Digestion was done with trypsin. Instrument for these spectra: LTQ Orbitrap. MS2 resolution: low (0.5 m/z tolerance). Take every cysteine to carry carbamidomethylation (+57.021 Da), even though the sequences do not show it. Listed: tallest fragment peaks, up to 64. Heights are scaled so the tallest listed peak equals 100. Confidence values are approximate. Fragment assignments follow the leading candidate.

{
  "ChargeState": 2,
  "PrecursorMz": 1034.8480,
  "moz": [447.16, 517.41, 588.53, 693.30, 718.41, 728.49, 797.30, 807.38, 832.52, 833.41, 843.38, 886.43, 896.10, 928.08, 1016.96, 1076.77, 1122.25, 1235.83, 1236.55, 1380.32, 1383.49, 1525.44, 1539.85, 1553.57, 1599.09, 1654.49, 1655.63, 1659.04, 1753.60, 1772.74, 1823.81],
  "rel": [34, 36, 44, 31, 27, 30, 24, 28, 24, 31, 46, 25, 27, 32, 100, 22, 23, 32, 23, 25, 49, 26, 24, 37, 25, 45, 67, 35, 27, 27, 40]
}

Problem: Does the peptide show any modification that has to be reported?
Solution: Yes. Modification entry: phosphorylation on S4 and phosphorylation on S8.

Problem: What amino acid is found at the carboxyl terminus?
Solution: Arginine (R)

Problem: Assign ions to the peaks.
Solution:
y5+ 517.41
y6+ +A 588.53
y8+ +DE 832.52
y10+ +ED 1076.77
b9+ 1122.25
b16+ 1823.81
y16-H3PO4+ 1772.74
b6-H2O+ 693.30
b7-H3PO4+ 728.49
b12-H3PO4+ 1383.49
b14-H3PO4+ 1525.44
b15-H3PO4+ 1654.49

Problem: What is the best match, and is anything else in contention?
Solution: VVDS(ph)DDDS(ph)EDDEAAEAAR (confidence 99%)

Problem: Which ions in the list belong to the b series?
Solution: b9 and b16.

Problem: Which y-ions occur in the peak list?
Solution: y5, y6, y8 and y10.

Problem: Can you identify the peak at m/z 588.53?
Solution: That's y6+ at m/z 588.53, in other words the last 6 residues (AAEAAR), charge 1+.

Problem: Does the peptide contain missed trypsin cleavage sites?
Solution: The peptide contains none.